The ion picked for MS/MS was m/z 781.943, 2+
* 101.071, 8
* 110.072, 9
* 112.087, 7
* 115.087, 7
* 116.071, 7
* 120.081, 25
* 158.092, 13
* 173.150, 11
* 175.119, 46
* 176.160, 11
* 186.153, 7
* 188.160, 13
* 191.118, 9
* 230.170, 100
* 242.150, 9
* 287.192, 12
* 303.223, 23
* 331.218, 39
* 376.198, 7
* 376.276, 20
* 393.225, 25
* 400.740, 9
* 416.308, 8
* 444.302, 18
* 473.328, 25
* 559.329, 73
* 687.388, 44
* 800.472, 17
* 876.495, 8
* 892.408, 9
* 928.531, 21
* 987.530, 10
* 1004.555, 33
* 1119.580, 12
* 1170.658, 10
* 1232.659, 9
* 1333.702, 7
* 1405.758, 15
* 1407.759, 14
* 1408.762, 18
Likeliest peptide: [TMT6plex]-TIDQLQLEFAR
Reliability: secure
Monoisotopic mass: 1561.8667 Da | Bonds covered: 8 of 10 | Precursor neutral mass: 1561.871 Da | Order taken from the database: L7-E8, F9-A10
Identified fragments:
* 101.071, 8 "immonium Q"
* 110.072, 9 "unassigned"
* 112.087, 7 "immonium R-NH3"
* 115.087, 7 "unassigned"
* 116.071, 7 "unassigned"
* 120.081, 25 "immonium F"
* 158.092, 13 "y1-NH3"
* 173.150, 11 "unassigned"
* 175.119, 46 "y1"
* 176.160, 11 "unassigned"
* 186.153, 7 "unassigned"
* 188.160, 13 "unassigned"
* 191.118, 9 "unassigned"
* 230.170, 100 "intact tag"
* 242.150, 9 "internal-QL"
* 287.192, 12 "unassigned"
* 303.223, 23 "a1"
* 331.218, 39 "b1"
* 376.198, 7 "y3-NH3"
* 376.276, 20 "unassigned"
* 393.225, 25 "y3"
* 400.740, 9 "unassigned"
* 416.308, 8 "a2"
* 444.302, 18 "b2"
* 473.328, 25 "unassigned"
* 559.329, 73 "b3"
* 687.388, 44 "b4"
* 800.472, 17 "b5"
* 876.495, 8 "y7"
* 892.408, 9 "unassigned"
* 928.531, 21 "b6"
* 987.530, 10 "y8-NH3"
* 1004.555, 33 "y8"
* 1119.580, 12 "y9"
* 1170.658, 10 "b8"
* 1232.659, 9 "y10"
* 1333.702, 7 "unassigned"
* 1405.758, 15 "unassigned"
* 1407.759, 14 "unassigned"
* 1408.762, 18 "unassigned"

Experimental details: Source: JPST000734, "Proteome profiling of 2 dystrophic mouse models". The sample originates from Mus musculus. Sample conditions: strain: C57BL/6 background; material: tibialis anterior muscle; health: mixed: healthy and Duchenne muscular dystrophy models; time: 80 weeks of age; multiplexed genotypes: wild type, mdx, mdx52 (3 mice each); fraction: IEF fraction 36. Cleaved with trypsin. MS2 spectra: HCD, acquired on Q Exactive.